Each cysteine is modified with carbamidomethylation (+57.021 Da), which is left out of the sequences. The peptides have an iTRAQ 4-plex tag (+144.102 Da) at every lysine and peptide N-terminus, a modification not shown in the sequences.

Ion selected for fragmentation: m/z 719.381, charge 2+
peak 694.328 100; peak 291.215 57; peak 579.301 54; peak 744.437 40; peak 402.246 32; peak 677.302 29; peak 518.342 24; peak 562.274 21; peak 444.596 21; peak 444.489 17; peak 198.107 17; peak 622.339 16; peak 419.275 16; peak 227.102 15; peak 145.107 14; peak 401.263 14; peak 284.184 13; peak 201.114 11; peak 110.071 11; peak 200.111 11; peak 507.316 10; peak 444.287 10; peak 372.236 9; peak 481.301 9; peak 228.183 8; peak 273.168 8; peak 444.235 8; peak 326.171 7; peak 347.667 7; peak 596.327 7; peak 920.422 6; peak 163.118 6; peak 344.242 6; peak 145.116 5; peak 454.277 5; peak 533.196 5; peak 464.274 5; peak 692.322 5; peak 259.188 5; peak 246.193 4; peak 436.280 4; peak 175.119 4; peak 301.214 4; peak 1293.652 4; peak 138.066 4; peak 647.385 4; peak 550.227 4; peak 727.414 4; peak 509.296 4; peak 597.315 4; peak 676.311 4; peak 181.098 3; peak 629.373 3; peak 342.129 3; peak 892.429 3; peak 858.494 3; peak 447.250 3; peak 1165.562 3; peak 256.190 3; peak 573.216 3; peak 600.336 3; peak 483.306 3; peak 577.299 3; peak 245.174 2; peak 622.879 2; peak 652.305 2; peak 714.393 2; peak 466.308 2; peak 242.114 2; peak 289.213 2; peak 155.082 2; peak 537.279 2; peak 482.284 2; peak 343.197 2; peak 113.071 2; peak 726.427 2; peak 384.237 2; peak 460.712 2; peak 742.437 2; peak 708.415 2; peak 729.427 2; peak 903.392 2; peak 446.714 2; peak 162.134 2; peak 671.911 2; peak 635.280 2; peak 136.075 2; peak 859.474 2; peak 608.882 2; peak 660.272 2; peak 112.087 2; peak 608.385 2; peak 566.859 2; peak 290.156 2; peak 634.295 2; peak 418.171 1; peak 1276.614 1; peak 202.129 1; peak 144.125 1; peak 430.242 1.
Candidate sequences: {"RYDDPEVQK": "99%"}
Formula: C57[13C]6H100N16[15N]2O20 | Calculated mass: 1436.7503 Da | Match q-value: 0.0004 | Protein match: Stress-70 protein, mitochondrial (HSPA9, P38646) | Location: 127-135 | Order taken from the database: none
Assigned peaks: [(694.33, "b4+"), (291.22, "y1+"), (579.30, "b3+"), (744.44, "y5+"), (402.25, "y2-NH3+"), (677.30, "b4-NH3+"), (518.34, "y3+"), (562.27, "b3-NH3+"), (419.28, "y2+"), (227.10, "internal PE"), (145.11, "tag ion"), (401.26, "y2-H2O+"), (326.17, "internal PEV"), (347.67, "b4++"), (920.42, "b6+"), (464.27, "b2+"), (436.28, "a2+"), (301.21, "b1+"), (647.39, "y4+"), (727.41, "y5-NH3+"), (676.31, "b4-H2O+"), (629.37, "y4-H2O+"), (342.13, "internal DPE"), (892.43, "a6+"), (447.25, "b2-NH3+"), (726.43, "y5-H2O+"), (460.71, "b6++"), (903.39, "b6-NH3+"), (136.08, "Y immonium"), (112.09, "R-NH3 immonium")]

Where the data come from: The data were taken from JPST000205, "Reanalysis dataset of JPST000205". Organism: Homo sapiens. iTRAQ 4-plex labelled peptides from HCT116 clones, SCX fractionation, reversed-phase LC-MS/MS on LTQ Orbitrap Velos with HCD (and CID) fragmentation. Conditions of this sample: strain: HCT116; material: cells; health: colorectal cancer; itraq mix: metastatic clone (116, 117) vs non-metastatic parent clone (114, 115). The digesting enzyme was trypsin. Acquisition instrument: LTQ Orbitrap Velos.